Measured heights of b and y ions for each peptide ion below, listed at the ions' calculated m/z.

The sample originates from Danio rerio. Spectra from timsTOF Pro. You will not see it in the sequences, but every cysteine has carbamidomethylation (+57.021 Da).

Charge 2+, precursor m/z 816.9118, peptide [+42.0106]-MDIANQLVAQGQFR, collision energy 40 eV
289.085 217 b2
322.187 142 y2
402.169 999 b3
450.246 75 y3
473.206 640 b4
507.267 220 y4
587.249 217 b5
635.326 311 y5
706.363 413 y6
715.308 172 b6
805.432 302 y7
828.392 39 b7
918.516 184 y8
927.460 148 b8
1046.574 66 y9
1126.556 54 b10
1160.617 94 y10
1231.654 30 y11

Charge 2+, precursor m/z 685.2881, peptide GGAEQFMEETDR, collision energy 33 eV
290.146 352 y2
315.130 703 b4
391.194 999 y3
443.188 527 b5
520.236 775 y4
590.257 392 b6
649.279 503 y5
721.297 184 b7
780.319 448 y6
850.340 184 b8
927.388 623 y7
1055.446 72 y8
1080.430 200 b10
1184.489 88 y9

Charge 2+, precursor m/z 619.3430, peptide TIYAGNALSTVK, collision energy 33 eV
215.139 355 b2
246.181 747 y2
347.229 803 y3
378.202 504 b3
434.261 719 y4
449.239 215 b4
547.345 458 y5
618.382 439 y6
691.341 243 b7
732.425 336 y7
789.446 999 y8
860.484 476 y9
1023.547 336 y10
1136.631 84 y11

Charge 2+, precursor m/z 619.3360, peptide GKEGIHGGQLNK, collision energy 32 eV
261.156 467 y2
315.166 168 b3
372.188 364 b4
374.240 551 y3
485.272 290 b5
502.298 84 y4
559.320 420 y5
616.341 999 y6
622.331 486 b6
679.352 224 b7
736.374 261 b8
753.400 896 y7
864.432 327 b9
866.484 252 y8
923.506 345 y9
977.516 187 b10
1052.548 243 y10
1091.559 196 b11

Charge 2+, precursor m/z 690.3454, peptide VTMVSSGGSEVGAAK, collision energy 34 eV
201.123 353 b2
218.150 342 y2
289.187 141 y3
332.164 760 b3
346.208 288 y4
431.232 358 b4
445.277 456 y5
518.264 141 b5
574.320 407 y6
605.296 402 b6
661.352 185 y7
662.318 185 b7
718.373 445 y8
775.394 527 y9
862.427 999 y10
949.458 402 y11
1048.527 310 y12
1179.567 109 y13